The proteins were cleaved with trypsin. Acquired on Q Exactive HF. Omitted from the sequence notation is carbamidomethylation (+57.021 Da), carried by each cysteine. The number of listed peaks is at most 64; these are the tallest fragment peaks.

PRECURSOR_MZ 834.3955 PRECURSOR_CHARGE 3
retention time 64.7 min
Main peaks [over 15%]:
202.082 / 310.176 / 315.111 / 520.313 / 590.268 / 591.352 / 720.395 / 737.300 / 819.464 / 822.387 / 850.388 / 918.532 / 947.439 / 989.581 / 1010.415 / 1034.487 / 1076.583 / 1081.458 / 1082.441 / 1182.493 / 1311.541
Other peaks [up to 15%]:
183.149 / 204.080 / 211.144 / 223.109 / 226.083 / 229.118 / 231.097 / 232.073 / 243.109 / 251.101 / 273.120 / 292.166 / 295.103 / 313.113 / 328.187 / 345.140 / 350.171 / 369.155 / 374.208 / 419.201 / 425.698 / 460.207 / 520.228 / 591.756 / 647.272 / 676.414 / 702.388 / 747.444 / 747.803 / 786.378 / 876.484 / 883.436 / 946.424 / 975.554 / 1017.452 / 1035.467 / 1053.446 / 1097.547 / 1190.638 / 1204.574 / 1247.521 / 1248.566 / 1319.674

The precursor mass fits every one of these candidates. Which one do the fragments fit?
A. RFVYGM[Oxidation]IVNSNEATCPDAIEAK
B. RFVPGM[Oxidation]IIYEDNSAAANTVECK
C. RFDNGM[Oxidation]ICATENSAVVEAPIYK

Choice C, RFDNGM[Oxidation]ICATENSAVVEAPIYK. b and y ions that find a matching peak: 2 for A, 0 for B and 21 for C.

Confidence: 99%
Ion assignments:
mz,ion
310.176,y2
520.313,y4
591.352,y5
720.395,y6
819.464,y7
918.532,y8
989.581,y9
1076.583,y10
1190.638,y11
1319.674,y12
419.201,b3
590.268,b5
737.300,b6
369.155,b6^2
850.388,b7
425.698,b7^2
1010.415,b8
1081.458,b9
1182.493,b10
591.756,b10^2
1311.541,b11
292.166,y2-H2O
702.388,y6-H2O
946.424,b8-CH4SO
1017.452,b9-CH4SO
647.272,b11-H2O^2
747.803,b13-H2O^2
822.387,a7
183.149,internal PI-CO
202.082,internal NS
204.080,internal CA-CO
211.144,internal PI
229.118,internal VE
231.097,internal TE
232.073,internal CA
273.120,internal NSA
328.187,internal VVE
345.140,internal TEN
374.208,internal PIY